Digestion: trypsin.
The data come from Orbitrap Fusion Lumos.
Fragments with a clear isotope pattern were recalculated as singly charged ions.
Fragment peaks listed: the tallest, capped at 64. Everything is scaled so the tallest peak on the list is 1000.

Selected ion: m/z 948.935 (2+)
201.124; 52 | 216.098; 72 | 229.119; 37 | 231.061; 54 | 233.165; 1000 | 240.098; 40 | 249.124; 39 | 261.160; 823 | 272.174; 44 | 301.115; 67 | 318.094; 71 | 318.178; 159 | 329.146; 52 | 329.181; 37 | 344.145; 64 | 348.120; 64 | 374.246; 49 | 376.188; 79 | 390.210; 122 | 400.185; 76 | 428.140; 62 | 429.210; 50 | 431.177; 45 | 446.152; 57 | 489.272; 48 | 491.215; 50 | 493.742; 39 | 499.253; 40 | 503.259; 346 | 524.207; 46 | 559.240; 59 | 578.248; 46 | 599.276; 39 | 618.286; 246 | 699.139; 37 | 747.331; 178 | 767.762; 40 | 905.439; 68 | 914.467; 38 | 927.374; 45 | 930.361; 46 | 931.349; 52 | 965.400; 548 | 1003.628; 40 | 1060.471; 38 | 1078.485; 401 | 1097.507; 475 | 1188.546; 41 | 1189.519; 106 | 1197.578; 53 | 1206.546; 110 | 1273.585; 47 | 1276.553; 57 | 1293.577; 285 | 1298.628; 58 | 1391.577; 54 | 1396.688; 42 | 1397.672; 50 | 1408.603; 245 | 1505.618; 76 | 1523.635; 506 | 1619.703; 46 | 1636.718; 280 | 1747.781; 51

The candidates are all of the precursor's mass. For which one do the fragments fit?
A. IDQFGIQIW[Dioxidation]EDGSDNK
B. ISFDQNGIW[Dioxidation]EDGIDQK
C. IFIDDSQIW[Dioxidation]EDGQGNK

It's C: IFIDDSQIW[Dioxidation]EDGQGNK. Match counts for b and y ions: 4 for A, 1 for B and 14 for C.

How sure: fairly confident
Peak labels: 201.124 internal ID-28, 216.098 internal SQ, 229.119 internal ID, 231.061 internal DD, 233.165 a2, 261.160 b2, 301.115 internal DGQ, 318.094 internal DDS, 318.178 y3, 329.181 internal SQI, 344.145 internal IDD, 348.120 internal W[Dioxidation]E, 374.246 b3, 376.188 internal FID, 429.210 y4-17, 431.177 internal IDDS, 446.152 internal DDSQ, 489.272 b4, 491.215 internal FIDD, 503.259 y5, 618.286 y6, 747.331 y7, 914.467 b8-18, 965.400 y8, 1060.471 y9-18, 1078.485 y9, 1189.519 y10-17, 1206.546 y10, 1276.553 y11-17, 1293.577 y11, 1391.577 y12-17, 1408.603 y12, 1505.618 y13-18, 1523.635 y13, 1619.703 b14-17, 1636.718 b14